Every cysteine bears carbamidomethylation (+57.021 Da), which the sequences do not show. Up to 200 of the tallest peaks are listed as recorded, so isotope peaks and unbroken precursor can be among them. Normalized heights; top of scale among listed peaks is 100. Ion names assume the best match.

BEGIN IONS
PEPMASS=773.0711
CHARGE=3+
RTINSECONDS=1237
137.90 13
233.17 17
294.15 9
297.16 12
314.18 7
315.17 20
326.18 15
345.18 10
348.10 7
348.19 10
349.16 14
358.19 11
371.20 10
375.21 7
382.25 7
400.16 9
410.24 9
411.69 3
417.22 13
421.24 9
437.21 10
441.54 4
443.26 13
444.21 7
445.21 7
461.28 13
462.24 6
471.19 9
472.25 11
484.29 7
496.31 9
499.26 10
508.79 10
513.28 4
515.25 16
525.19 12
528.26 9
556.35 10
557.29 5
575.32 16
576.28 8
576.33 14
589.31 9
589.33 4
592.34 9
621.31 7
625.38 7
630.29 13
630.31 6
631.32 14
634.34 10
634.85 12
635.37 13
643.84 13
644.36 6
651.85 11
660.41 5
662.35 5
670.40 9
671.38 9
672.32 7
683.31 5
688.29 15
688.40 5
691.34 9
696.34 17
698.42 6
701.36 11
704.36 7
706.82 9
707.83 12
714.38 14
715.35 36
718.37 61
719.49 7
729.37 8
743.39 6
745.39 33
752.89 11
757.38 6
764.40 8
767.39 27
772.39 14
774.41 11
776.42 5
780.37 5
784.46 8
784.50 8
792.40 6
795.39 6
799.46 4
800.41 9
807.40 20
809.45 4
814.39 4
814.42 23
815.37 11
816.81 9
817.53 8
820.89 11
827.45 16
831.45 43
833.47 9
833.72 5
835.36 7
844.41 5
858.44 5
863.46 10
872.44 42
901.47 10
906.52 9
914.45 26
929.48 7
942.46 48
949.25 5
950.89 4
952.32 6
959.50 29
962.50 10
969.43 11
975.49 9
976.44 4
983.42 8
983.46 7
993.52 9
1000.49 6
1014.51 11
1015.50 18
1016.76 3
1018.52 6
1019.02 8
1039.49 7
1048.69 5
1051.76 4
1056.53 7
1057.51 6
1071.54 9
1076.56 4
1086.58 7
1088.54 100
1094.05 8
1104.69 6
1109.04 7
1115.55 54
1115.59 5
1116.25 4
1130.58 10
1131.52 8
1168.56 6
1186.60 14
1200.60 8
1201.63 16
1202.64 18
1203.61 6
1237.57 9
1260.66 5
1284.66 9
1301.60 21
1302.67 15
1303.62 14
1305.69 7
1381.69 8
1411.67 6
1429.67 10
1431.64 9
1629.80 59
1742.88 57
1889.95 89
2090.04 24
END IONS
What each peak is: {"499.26": "y4", "630.29": "y5", "743.39": "y6", "814.42": "y7", "1014.51": "y9", "1115.55": "y10", "1186.60": "y11", "1301.60": "y12", "1429.67": "y13", "715.35": "y13²⁺", "1629.80": "y15", "1742.88": "y16", "1889.95": "y17", "2090.04": "y19", "315.17": "b3", "575.32": "b5", "688.40": "b6", "1202.64": "b11", "1168.56": "y11-H2O", "1411.67": "y13-H2O", "706.82": "y13-NH3²⁺", "993.52": "y18-NH3²⁺", "1094.05": "y20-NH3²⁺", "297.16": "b3-H2O", "410.24": "b4-H2O", "670.40": "b6-H2O", "671.38": "b6-NH3", "660.41": "a6", "767.39": "precursor-NH3³⁺", "348.19": "int. SLF", "445.21": "int. EALM", "461.28": "int. SLFL"}
Best candidate: INSLFLSIQDATAEALMSQHK
Certainty: 99%
Monoisotopic mass: 2316.1784 Da; Precursor error: +5.6 ppm; Bonds covered: 14 of 20; Measured neutral mass: 2316.191 Da

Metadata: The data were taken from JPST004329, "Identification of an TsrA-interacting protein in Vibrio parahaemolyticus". Experimental condition: organism: Vibrio parahaemolyticus; strain: RIMD2210633. enzyme=trypsin.